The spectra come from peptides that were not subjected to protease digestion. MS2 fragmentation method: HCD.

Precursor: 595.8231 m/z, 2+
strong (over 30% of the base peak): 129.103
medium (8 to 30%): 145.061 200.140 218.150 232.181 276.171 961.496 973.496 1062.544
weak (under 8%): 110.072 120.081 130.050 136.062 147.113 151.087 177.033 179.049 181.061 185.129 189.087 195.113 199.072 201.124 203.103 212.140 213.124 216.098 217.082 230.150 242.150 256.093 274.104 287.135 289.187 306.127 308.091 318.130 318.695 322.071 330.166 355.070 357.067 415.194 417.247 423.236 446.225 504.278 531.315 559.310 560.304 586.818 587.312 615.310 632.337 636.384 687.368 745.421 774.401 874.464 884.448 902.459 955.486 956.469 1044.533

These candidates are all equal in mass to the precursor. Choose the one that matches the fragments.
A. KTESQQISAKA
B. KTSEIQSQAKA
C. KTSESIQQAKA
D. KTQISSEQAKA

Result: B, KTSEIQSQAKA. Matched b and y ions: 9 for A, 16 for B, 12 for C and 9 for D.

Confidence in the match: 0.99
Annotated peaks: 218.150 [y2 +KA], 289.187 [y3 +A], 417.247 [y4 +Q], 504.278 [y5 +S], 632.337 [y6 +Q], 745.421 [y7 +I], 874.464 [y8 +E], 961.496 [y9 +S], 1062.544 [y10 +T], 230.150 [b2 +KT], 446.225 [b4 +SE], 559.310 [b5 +I], 687.368 [b6 +Q], 774.401 [b7 +S], 902.459 [b8 +Q], 973.496 [b9 +A], 200.140 [y2-H2O], 201.124 [y2-NH3], 615.310 [y6-NH3], 1044.533 [y10-H2O], 212.140 [b2-H2O], 213.124 [b2-NH3], 884.448 [b8-H2O], 955.486 [b9-H2O], 956.469 [b9-NH3], 531.315 [a5], 586.818 [parent-H2O 2+], 587.312 [parent-NH3 2+], 287.135 [int SQA], 318.130 [int TSE], 330.166 [int SEI], 415.194 [int QSQA]